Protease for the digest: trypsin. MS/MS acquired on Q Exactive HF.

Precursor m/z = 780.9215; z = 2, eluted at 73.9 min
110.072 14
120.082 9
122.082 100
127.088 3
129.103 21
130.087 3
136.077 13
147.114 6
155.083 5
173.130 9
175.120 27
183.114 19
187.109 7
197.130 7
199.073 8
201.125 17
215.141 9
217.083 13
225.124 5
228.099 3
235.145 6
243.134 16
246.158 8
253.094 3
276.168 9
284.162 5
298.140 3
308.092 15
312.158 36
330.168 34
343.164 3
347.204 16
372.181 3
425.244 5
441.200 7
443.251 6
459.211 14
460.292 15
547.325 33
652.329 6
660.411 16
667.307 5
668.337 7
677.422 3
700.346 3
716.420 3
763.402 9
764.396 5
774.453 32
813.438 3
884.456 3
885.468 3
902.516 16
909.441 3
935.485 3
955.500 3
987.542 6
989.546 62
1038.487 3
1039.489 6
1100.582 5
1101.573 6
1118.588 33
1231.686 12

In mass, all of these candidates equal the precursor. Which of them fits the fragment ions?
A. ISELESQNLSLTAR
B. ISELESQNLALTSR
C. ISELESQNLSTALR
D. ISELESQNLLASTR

A

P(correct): 99%
Assignments: 175.120 y1, 246.158 y2, 347.204 y3, 460.292 y4, 547.325 y5, 660.411 y6, 774.453 y7, 902.516 y8, 989.546 y9, 1118.588 y10, 1231.686 y11, 201.125 b2, 330.168 b3, 443.251 b4, 1100.582 y10-H2O, 1101.573 y10-NH3, 183.114 b2-H2O, 312.158 b3-H2O, 425.244 b4-H2O, 173.130 a2, 197.130 internal-LT-H2O, 199.073 internal-SE-H2O, 215.141 internal-LT, 217.083 internal-SE, 225.124 internal-EL-H2O, 243.134 internal-EL, 372.181 internal-ELE, 459.211 internal-SELE